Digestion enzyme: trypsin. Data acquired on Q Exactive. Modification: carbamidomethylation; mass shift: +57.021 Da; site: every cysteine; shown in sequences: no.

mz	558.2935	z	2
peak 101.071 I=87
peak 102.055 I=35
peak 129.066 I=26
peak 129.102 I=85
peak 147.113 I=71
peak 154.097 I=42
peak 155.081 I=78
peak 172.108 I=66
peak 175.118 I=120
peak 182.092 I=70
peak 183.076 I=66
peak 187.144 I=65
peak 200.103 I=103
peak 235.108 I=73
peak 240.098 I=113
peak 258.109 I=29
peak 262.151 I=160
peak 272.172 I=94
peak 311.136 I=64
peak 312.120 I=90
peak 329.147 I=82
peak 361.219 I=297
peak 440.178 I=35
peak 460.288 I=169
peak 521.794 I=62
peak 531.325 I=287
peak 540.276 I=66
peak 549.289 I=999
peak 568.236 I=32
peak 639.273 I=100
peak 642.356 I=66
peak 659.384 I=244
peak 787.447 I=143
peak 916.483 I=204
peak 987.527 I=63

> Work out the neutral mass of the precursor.
Evaluating 2 × (m/z − 1.00728) gives 1114.572 Da.

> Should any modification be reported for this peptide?
No, none to report.

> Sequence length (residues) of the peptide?
It has 10 residues.

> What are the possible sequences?
QAEQQAVVSR
Confidence in the match: secure
Competing matches: none

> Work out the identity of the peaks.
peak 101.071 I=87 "a1"
peak 102.055 I=35 "E immonium"
peak 129.066 I=26 "unknown"
peak 129.102 I=85 "unknown"
peak 147.113 I=71 "unknown"
peak 154.097 I=42 "unknown"
peak 155.081 I=78 "unknown"
peak 172.108 I=66 "a2"
peak 175.118 I=120 "y1"
peak 182.092 I=70 "b2-H2O"
peak 183.076 I=66 "b2-NH3"
peak 187.144 I=65 "unknown"
peak 200.103 I=103 "b2"
peak 235.108 I=73 "unknown"
peak 240.098 I=113 "internal EQ-H2O"
peak 258.109 I=29 "internal EQ"
peak 262.151 I=160 "y2"
peak 272.172 I=94 "unknown"
peak 311.136 I=64 "b3-H2O"
peak 312.120 I=90 "b3-NH3"
peak 329.147 I=82 "b3"
peak 361.219 I=297 "y3"
peak 440.178 I=35 "b4-NH3"
peak 460.288 I=169 "y4"
peak 521.794 I=62 "unknown"
peak 531.325 I=287 "y5"
peak 540.276 I=66 "unknown"
peak 549.289 I=999 "parent-H2O++"
peak 568.236 I=32 "b5-NH3"
peak 639.273 I=100 "b6-NH3"
peak 642.356 I=66 "y6-NH3"
peak 659.384 I=244 "y6"
peak 787.447 I=143 "y7"
peak 916.483 I=204 "y8"
peak 987.527 I=63 "y9"

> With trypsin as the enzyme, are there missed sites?
No missed sites.